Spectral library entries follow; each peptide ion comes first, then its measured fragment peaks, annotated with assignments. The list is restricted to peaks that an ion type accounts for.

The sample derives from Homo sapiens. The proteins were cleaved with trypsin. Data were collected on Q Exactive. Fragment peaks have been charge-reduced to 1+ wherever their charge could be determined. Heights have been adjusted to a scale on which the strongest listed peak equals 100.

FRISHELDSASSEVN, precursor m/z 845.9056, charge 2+
120.080/12.7 "imm F"|133.061/34.3 "y(1)"|175.070/3.0 "SS internal"
189.086/3.0 "SE-CO internal"|199.071/3.1 "SE-H2O internal"|201.123/2.3 "IS internal"
215.103/4.0 "y(2)-NH3"|217.082/13.1 "SE internal"|232.129/22.7 "y(2)"
286.103/9.4 "SSE-H2O internal"|304.113/5.3 "SSE internal"|304.177/2.8 "b(2)"
316.151/4.3 "LDS internal"|403.183/2.4 "SSEV internal"|442.243/3.8 "b(7)++"
504.290/2.8 "b(4)"|641.348/15.5 "b(5)"|656.820/30.3 "b(12)-H2O++"
770.394/15.8 "b(6)"|837.392/3.5 "prec-NH3++"|883.484/14.2 "b(7)"
998.500/55.9 "b(8)"|1067.523/22.0 "b(9)-H2O"|1085.539/40.1 "b(9)"
1128.587/4.0 "a(10)"|1138.563/51.0 "b(10)-H2O"|1156.576/35.0 "b(10)"
1225.595/42.8 "b(11)-H2O"|1243.608/36.0 "b(11)"|1330.638/14.3 "b(12)"
1431.677/13.3 "a(13)"|1441.671/70.8 "b(13)-H2O"|1459.681/100.0 "b(13)"
1558.754/12.7 "b(14)"
Est. probability: 0.99

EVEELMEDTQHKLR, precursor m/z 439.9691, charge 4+
175.119/60.9 "y(1)"|201.124/27.5 "a(2)"|211.108/32.9 "b(2)-H2O"
227.066/5.4 "ED-H2O internal"|229.118/17.1 "b(2)"|233.095/11.3 "ME-CO internal"
241.082/39.1 "EE-H2O internal"|243.134/9.1 "EL internal"|245.077/11.0 "ED internal"
259.092/60.7 "EE internal"|261.089/10.7 "ME internal"|266.161/9.5 "HK internal"
277.182/13.6 "y(4)++"|288.203/41.2 "y(2)"|332.698/12.4 "y(5)-NH3++"
340.150/30.5 "b(3)-H2O"|354.166/17.1 "EEL-H2O internal"|358.162/13.0 "b(3)"
372.176/5.4 "EEL internal"|416.297/45.2 "y(3)"|469.192/15.7 "b(4)-H2O"
487.202/18.1 "b(4)"|553.357/69.6 "y(4)"|681.413/12.1 "y(5)"
782.462/47.8 "y(6)"|897.490/76.0 "y(7)"|1008.522/90.8 "y(8)-H2O"
1026.532/100.0 "y(8)"|1157.572/59.3 "y(9)"
Est. probability: 0.99